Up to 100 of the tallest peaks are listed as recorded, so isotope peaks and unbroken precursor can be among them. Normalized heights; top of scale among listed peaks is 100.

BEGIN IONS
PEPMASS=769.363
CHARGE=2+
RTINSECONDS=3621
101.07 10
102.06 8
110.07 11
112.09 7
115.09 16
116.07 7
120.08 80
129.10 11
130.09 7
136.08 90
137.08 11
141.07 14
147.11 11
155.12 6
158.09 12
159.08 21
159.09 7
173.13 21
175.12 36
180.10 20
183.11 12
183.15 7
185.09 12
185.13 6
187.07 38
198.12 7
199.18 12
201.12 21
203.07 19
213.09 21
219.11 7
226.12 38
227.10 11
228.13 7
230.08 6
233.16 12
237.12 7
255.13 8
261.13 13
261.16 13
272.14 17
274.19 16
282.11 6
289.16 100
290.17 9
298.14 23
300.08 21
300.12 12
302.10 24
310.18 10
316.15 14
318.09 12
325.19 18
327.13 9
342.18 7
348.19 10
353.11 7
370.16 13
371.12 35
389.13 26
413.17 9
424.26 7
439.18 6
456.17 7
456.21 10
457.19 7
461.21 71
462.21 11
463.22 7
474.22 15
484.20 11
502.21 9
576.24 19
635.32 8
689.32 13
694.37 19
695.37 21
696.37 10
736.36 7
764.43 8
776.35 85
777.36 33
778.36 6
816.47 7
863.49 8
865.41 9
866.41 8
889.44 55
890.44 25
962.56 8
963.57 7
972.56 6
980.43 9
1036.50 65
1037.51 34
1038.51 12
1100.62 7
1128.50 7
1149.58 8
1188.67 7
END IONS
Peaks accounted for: 175.12 = y1 +R, 289.16 = y2 +N, 461.21 = y4 +GD, 576.24 = y5 +D, 689.32 = y6 +L, 776.35 = y7 +S, 889.44 = y8 +I, 1036.50 = y9 +F, 1149.58 = y10 +L, 187.07 = b2 +AD, 302.10 = b3 +D, 389.13 = b4 +S, 502.21 = b5 +L, 158.09 = y1-NH3, 272.14 = y2-NH3, 371.12 = b4-H2O, 484.20 = b5-H2O, 159.08 = a2, 474.22 = a5, 173.13 = internal-SL-CO, 183.11 = internal-SL-H2O, 201.12 = internal-SL, 203.07 = internal-DS, 230.08 = internal-DN, 233.16 = internal-LF-CO, 261.16 = internal-LF, 298.14 = internal-DSL-H2O, 300.08 = internal-DDS-H2O, 316.15 = internal-DSL, 318.09 = internal-DDS, 348.19 = internal-SLF, 463.22 = internal-DSLF, 112.09 = immonium R-NH3, 120.08 = immonium F, 290.17 = y2 M+1, 462.21 = y4 M+1, 777.36 = y7 M+1, 778.36 = y7 M+2, 890.44 = y8 M+1, 1037.51 = y9 M+1, 1038.51 = y9 M+2
Candidate sequences:
1. ADDSLFISLDGDNR (high, 99%)
Elemental formula: C64H100N18O26; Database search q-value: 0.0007; Specificity: one end was not made by the enzyme; Order not fixed by the main ion series: A1-D2, G11-D12

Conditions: The sample originates from Synechococcus elongatus PCC 7942 = FACHB-805. Recorded for this sample: strain: PCC 7942; material: isolated thylakoid membranes; genotype: wild type; medium: BG11; treatment: growth light (40 µmol photons m-2 s-1); time: 14 days. The peptides come from proteins digested with trypsin. Measurements were performed with Q Exactive as the instrument.